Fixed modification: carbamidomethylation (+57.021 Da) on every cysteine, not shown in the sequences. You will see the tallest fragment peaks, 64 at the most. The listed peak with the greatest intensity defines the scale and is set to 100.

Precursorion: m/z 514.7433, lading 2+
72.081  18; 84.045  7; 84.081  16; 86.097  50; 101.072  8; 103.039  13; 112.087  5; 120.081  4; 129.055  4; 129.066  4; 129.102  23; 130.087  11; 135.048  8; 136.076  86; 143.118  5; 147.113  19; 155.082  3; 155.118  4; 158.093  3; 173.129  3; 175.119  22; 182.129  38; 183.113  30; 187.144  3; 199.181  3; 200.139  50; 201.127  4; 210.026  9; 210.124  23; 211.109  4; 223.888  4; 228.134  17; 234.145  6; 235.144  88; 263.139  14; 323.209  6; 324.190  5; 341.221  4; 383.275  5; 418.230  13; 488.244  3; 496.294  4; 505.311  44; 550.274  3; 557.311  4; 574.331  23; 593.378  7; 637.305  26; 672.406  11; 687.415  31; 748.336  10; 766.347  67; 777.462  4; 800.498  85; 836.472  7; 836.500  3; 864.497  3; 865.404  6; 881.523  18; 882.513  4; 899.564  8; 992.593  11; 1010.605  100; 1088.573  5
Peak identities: immonium V (72.081), immonium E-H2O (84.045), immonium R-NH3 (112.087), immonium F (120.081), immonium Y (136.076), y1-NH3 (158.093), y1 (175.119), a2 (235.144), b2 (263.139), y4 (550.274), y5 (637.305), y6-H2O (748.336), y6 (766.347)
What it could be:
1. YVESNNFR | 0.99
Modified residues: none; Elemental formula: C45H65N13O15; Theoretical neutral mass: 1027.4723 Da; Bonds covered: 4 of 7; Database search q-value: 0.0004; Protein's organism: Saccharomyces cerevisiae; Stretches of unproven order: Y1-V2, N5-F7

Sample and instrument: The study covers Chlamydomonas reinhardtii and Saccharomyces cerevisiae. Recorded for this sample: material: cell lysate; medium: full medium with 2% glucose; extract: GFP-Trap co-immunoprecipitation, on-bead tryptic digest. The sample was digested using trypsin. The measurements were made on Q Exactive HF. These are deconvoluted peaks, so an ion of higher charge, the precursor included, can appear at its 1+ m/z.